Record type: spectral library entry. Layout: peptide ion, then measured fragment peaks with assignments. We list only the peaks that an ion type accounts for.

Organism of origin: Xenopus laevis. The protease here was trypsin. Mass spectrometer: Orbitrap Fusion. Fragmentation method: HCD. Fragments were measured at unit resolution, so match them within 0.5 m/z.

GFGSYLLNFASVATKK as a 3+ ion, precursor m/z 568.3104
129.07 = 41 = y1-H2O+ | 136.16 = 45 = Y immonium | 147.06 = 19 = y1+ | 175.18 = 17 = b4++ | 177.09 = 100 = a2+ | 205.07 = 20 = b2+ | 262.01 = 15 = b3+ | 447.22 = 17 = y4+ | 546.26 = 16 = y5+ | 633.45 = 24 = y6+
664.28 = 16 = b13++ | 704.27 = 26 = y7+ | 705.22 = 12 = y7+ isotope | 851.54 = 19 = y8+ | 965.46 = 43 = y9+ | 966.46 = 30 = y9+ isotope | 1078.48 = 14 = y10+ | 1173.57 = 3 = y11-H2O+
Est. probability: 99%

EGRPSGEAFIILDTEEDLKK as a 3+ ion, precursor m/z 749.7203
129.01 = 71 = y1-H2O+ | 147.17 = 27 = y1+ | 343.19 = 18 = b3+ | 466.34 = 29 = b9++ | 522.74 = 44 = b10++ | 579.35 = 20 = b11++ | 685.22 = 22 = a7+ | 784.27 = 44 = b8+ | 861.17 = 13 = y15++ | 862.39 = 46 = y7+
931.39 = 100 = b9+ | 932.29 = 30 = b9+ isotope | 977.40 = 61 = y8+ | 978.43 = 19 = y8+ isotope | 1044.42 = 66 = b10+ | 1045.55 = 26 = b10+ isotope | 1090.42 = 74 = y9+ | 1091.47 = 32 = y9+ isotope | 1157.56 = 21 = b11+ | 1158.60 = 15 = b11+ isotope
1203.61 = 25 = y10+ | 1204.57 = 24 = y10+ isotope
Est. probability: 99%

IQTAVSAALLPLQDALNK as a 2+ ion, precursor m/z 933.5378
129.07 = 54 = y1-H2O+ | 147.20 = 19 = y1+ | 225.16 = 16 = b2-NH3+ | 242.12 = 39 = b2+ | 325.24 = 17 = b3-H2O+ | 343.17 = 25 = b3+ | 396.18 = 21 = b4-H2O+ | 414.26 = 16 = b4+ | 688.38 = 17 = y6+ | 898.47 = 100 = y8+
899.48 = 47 = y8+ isotope | 1011.54 = 49 = y9+ | 1012.56 = 23 = y9+ isotope | 1124.73 = 27 = y10+ | 1195.74 = 23 = y11+ | 1266.73 = 23 = y12+ | 1267.69 = 17 = y12+ isotope | 1353.75 = 37 = y13+ | 1354.77 = 34 = y13+ isotope
Est. probability: 99%

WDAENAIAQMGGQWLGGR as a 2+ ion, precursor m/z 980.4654
215.20 = 8 = y2-NH3+ | 289.17 = 19 = y3+ | 302.13 = 15 = b2+ | 373.15 = 14 = b3+ | 402.22 = 13 = y4+ | 588.26 = 9 = y5+ or a5+ | 599.18 = 13 = b5-NH3+ | 670.18 = 13 = b6-NH3+ | 687.20 = 11 = b6+ | 773.42 = 10 = y7+
800.38 = 9 = b7+ | 830.43 = 41 = y8+ | 831.34 = 10 = y8+ isotope | 961.35 = 43 = y9+ | 962.50 = 14 = y9+ isotope | 971.52 = 8 = prec-H2O++ | 1089.56 = 31 = y10+ | 1090.53 = 19 = y10+ isotope | 1160.51 = 100 = y11+ | 1161.55 = 41 = y11+ isotope
1273.74 = 37 = y12+ | 1274.71 = 16 = y12+ isotope | 1344.66 = 13 = y13+ | 1345.56 = 12 = y13+ isotope | 1458.82 = 11 = y14+ | 1459.73 = 11 = y14+ isotope
Est. probability: 90%

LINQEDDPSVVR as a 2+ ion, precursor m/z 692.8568
157.10 = 18 = y1-H2O+ | 175.15 = 34 = y1+ | 199.18 = 56 = a2+ | 227.11 = 27 = b2+ | 274.29 = 13 = y2+ | 341.21 = 9 = b3+ | 356.12 = 11 = y3-NH3+ | 557.26 = 100 = y5+ | 558.17 = 30 = y5+ isotope | 787.40 = 27 = y7+
788.32 = 13 = y7+ isotope | 898.39 = 8 = y8-H2O+ | 916.42 = 43 = y8+ | 917.39 = 22 = y8+ isotope | 984.44 = 8 = a9+ | 1044.45 = 20 = y9+ | 1045.45 = 7 = y9+ isotope | 1141.52 = 18 = y10-NH3+ | 1158.43 = 45 = y10+ | 1159.56 = 41 = y10+ isotope
Est. probability: 99%